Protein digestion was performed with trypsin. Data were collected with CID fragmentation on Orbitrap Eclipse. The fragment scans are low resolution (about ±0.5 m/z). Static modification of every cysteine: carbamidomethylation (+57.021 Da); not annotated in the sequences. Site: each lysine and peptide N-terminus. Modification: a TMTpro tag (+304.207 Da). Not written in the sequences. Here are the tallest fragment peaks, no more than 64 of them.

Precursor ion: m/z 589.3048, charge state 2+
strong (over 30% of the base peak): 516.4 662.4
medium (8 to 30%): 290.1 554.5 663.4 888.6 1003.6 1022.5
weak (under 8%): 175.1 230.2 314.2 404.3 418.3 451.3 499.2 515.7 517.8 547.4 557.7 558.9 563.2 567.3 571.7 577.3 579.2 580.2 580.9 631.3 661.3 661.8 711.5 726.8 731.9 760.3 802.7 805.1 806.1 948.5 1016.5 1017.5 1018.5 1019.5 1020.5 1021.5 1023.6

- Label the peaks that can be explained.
  175.1 is y1+, 290.1 is y2+, 418.3 is b1+, 499.2 is y4-NH3+, 516.4 is y4+, 547.4 is b2+, 662.4 is b3+, 663.4 is b3+ isotope, 888.6 is b5+, 1003.6 is b6+

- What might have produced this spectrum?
  1) IEDPEDR [0.98]

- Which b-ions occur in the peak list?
  b1, b2, b3, b5 and b6.

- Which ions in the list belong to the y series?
  y1, y2 and y4.